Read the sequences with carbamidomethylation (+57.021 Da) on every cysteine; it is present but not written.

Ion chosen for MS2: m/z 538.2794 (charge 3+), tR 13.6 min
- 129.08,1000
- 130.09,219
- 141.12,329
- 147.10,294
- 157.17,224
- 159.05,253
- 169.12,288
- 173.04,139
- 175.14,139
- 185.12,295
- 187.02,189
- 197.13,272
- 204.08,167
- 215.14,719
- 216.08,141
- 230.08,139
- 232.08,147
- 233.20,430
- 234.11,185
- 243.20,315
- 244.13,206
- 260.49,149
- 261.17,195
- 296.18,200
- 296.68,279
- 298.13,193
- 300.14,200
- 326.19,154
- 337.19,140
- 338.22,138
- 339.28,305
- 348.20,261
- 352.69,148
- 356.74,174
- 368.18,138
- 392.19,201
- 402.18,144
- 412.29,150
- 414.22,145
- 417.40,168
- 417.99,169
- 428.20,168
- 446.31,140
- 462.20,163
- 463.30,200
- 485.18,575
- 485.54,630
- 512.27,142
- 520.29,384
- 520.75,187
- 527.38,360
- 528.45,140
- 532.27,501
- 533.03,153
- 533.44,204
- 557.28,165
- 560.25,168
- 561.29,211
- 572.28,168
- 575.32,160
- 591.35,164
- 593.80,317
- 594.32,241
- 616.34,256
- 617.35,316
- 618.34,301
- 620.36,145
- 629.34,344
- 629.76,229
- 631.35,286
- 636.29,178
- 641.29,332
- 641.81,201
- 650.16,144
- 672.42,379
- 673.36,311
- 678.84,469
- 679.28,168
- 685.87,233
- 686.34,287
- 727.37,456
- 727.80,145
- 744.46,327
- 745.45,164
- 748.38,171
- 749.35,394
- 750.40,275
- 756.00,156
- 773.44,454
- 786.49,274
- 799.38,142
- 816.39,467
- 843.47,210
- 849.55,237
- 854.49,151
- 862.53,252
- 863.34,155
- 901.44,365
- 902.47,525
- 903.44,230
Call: EIIADGIDNPNDAKK - fairly high
Elemental formula: C68H113N19O26
Precursor mass error: +3.7 ppm
Matched intensity: 20%
Cleavages seen: 8 of 14
Protein match: Uncharacterized protein (Nmar_1127, A9A4P5)
Position in protein: 188-202
Taxon: Nitrosopumilus maritimus
Ions assigned:
- y1-H2O, 129.08
- y1, 147.10
- a2, 215.14
- b2, 243.20
- b7++, 356.74
- p-H2O+++, 532.27
- y5, 575.32
- y11++, 593.80
- y12++, 629.34
- y6, 672.42
- y13++, 685.87
- y7, 786.49
- y8, 901.44

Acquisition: The biological source of the sample is Nitrosopumilus maritimus SCM1. Sample details: strain: SCM1; material: whole cells; medium: trace metal clean medium with 1 mM ammonia. Digestion protease: trypsin. What were the spectra measured on? Orbitrap Fusion. The fragment scans are low resolution (about ±0.5 m/z).